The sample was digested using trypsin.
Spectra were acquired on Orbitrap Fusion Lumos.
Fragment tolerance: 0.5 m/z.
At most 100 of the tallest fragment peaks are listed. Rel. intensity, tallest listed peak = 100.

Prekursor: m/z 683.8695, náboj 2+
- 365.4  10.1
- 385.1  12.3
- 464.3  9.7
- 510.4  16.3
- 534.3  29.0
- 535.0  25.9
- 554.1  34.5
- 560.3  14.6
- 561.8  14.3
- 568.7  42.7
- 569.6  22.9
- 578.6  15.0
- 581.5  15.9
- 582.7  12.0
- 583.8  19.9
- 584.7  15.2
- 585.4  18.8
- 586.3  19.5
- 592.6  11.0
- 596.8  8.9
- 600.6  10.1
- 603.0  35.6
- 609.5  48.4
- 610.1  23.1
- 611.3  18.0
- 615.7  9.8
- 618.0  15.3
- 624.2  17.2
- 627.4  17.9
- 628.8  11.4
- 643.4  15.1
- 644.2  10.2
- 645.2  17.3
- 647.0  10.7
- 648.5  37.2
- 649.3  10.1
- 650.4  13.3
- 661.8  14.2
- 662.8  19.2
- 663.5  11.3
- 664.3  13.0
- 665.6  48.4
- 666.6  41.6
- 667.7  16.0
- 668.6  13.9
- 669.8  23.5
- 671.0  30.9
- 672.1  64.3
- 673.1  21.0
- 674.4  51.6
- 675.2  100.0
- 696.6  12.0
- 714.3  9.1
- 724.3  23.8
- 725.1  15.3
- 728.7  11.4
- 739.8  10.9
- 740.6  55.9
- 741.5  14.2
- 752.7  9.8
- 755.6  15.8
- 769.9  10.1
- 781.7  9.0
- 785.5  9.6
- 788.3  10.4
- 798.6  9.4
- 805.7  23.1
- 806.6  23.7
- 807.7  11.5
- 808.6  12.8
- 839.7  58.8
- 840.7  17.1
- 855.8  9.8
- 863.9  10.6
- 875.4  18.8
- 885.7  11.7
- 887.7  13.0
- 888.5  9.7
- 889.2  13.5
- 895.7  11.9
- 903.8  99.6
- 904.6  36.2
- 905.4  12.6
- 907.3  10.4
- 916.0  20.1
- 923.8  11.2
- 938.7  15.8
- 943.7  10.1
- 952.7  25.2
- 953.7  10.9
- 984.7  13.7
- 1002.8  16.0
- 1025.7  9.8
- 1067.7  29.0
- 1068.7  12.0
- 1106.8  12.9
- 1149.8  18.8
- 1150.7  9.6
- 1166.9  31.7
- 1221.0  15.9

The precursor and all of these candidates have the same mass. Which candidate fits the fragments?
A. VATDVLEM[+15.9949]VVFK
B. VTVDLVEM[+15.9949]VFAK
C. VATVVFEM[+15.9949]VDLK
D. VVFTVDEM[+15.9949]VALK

B
For the b and y ions, the match counts are 4 for A, 15 for B, 1 for C and 3 for D.

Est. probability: 0.99
Ions assigned:
m/z 365.4: y3+
m/z 510.4: b5-H2O+
m/z 675.2: precursor-H2O++
m/z 740.6: y6+
m/z 741.5: y6+ 13C
m/z 839.7: y7+
m/z 840.7: y7+ 13C
m/z 952.7: y8+
m/z 953.7: y8+ 13C
m/z 984.7: b9-H2O+
m/z 1002.8: b9+
m/z 1067.7: y9+
m/z 1068.7: y9+ 13C
m/z 1149.8: b10+
m/z 1150.7: b10+ 13C
m/z 1166.9: y10+